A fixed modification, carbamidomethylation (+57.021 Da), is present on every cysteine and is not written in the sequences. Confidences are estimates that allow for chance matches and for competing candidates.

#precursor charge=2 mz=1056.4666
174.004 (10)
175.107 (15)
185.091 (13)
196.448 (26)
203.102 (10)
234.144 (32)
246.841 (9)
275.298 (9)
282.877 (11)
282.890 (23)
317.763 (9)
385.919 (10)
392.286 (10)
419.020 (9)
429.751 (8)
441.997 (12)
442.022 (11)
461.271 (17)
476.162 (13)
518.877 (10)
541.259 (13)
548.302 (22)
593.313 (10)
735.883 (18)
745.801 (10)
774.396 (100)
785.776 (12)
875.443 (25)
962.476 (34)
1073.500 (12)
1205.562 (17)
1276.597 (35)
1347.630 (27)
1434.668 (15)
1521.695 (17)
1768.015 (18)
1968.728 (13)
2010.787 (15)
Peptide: TTTGDDSSAADQSTPESNISK (near certain)
Theoretical neutral mass: 2110.9138 Da; Precursor mass error: +2.3 ppm; Matched intensity: 59%; Cleavages seen: 12 of 20; From protein: Ras-responsive element-binding protein 1 (RREB1, A0A671WQ15); Precursor neutral mass: 2110.919 Da
Assigned peaks: y7 (774.396), y12 (1276.597), y9 (962.476), y2 (234.144), y13 (1347.630), y8 (875.443), y5 (548.302), y4 (461.271), y11 (1205.562), y15 (1521.695), y14 (1434.668), a2 (175.107), PESNI internal (541.259), b2-H2O (185.091), y10-NH3 (1073.500), b2 (203.102)

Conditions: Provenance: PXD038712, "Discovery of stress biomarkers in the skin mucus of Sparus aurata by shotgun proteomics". The analysed material came from Sparus aurata. Sample conditions: material: skin mucus; treatment: hypoxia. Peptides were produced with trypsin as the protease. Source instrument: Q Exactive.